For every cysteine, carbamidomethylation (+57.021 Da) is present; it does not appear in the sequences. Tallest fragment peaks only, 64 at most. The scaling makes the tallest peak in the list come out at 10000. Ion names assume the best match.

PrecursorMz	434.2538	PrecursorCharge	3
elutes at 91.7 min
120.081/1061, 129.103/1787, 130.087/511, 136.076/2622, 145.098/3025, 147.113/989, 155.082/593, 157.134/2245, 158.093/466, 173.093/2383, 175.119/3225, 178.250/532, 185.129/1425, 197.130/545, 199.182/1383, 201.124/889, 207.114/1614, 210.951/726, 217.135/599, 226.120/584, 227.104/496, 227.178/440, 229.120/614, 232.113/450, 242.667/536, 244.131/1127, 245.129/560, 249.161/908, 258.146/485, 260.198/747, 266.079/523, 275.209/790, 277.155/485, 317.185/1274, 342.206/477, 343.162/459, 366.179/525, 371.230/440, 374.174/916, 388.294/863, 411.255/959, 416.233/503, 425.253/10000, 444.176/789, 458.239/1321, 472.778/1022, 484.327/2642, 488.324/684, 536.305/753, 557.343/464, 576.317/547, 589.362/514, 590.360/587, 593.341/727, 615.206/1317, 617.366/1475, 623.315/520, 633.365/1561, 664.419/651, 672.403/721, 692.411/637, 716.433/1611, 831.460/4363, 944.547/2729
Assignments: 147.11: y1; 275.21: y2; 388.29: y3; 617.37: y5; 716.43: y6; 831.46: y7; 416.23: y7++; 944.55: y8; 472.78: y8++; 173.09: b2; 244.13: b3; 129.10: y1-H2O; 130.09: y1-NH3; 155.08: b2-H2O; 226.12: b3-H2O; 145.10: a2; 342.21: int. LLD; 343.16: int. NDL; 444.18: int. DVND
Candidate: TAALLDVNDLKK
Match probability: 99%
Elemental formula: C57H101N15O19
Monoisotopic mass: 1299.7398 Da
Precursor error: -0.2 ppm
From protein: Eukaryotic translation initiation factor 3 subunit I (eif-3.I, Q965S8)
Position in protein: 213-224

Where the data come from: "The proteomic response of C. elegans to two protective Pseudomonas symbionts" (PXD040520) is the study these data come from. Sampled organism(s): Caenorhabditis elegans. Recorded for this sample: material: whole body; genotype: wild type; treatment: Pseudomonas lurida MYb11; time: 12 h post L4 (young adult); medium: peptone-free medium plates. Digest: trypsin. Spectra were recorded on Orbitrap Fusion Lumos using HCD fragmentation.